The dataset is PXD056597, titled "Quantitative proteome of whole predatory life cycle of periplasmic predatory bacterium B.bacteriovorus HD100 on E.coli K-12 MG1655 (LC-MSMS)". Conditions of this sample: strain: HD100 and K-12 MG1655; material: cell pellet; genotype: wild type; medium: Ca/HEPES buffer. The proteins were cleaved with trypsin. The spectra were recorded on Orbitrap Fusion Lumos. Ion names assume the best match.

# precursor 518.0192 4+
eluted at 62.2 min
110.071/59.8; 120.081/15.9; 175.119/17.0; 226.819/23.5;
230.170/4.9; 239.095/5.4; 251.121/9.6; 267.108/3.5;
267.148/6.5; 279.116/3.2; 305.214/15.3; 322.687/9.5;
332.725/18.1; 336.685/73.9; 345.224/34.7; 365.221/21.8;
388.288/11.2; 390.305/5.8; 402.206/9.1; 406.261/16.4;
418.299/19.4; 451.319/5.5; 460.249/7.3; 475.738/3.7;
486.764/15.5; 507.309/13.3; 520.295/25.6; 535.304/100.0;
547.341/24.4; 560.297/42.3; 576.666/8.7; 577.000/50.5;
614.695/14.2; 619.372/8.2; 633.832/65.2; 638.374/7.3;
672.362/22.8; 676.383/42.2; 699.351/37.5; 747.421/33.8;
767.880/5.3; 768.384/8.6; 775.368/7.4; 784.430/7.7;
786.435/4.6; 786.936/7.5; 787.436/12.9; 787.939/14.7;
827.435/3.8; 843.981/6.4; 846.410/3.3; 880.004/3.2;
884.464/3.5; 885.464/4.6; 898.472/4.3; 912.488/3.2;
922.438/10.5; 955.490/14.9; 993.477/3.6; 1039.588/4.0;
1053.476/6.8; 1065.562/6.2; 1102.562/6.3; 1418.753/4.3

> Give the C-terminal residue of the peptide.
The residue is arginine (R).

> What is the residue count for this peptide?
A total of 15 residues.

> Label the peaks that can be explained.
175.12: y1 +R
345.22: y3 +AV
460.25: y4 +D
365.22: y6^2 +RI
486.76: y9^2 +GAD
560.30: y10^2 +F
633.83: y11^2 +F
699.35: y12^2 +M
767.88: y13^2 +H
406.26: b1 +[TMTpro]-T
535.30: b2 +E
672.36: b3 +H
336.69: b3^2
402.21: b4^2 +M
475.74: b5^2 +F
827.44: y7-NH3
898.47: y8-NH3
955.49: y9-NH3
1102.56: y10-NH3
507.31: a2
251.12: internal MF-CO
267.11: internal EH
279.12: internal MF
110.07: immonium H
120.08: immonium F
305.21: cleaved tag
768.38: y13^2 M+1

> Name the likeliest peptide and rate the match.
{"[TMTpro]-TEHMFFGADRIDAVR": "confident"}

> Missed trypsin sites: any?
1 left uncut: after R10.

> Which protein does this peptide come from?
Pyruvate, phosphate dikinase (ppdK, Q6MNT6), residues 589 to 603.

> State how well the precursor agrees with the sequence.
The m/z calculates to 518.0194, so the error is -0.4 ppm.

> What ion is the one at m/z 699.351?
It is y12^2 at m/z 699.351: the last 12 residues (MFFGADRIDAVR), charge 2+.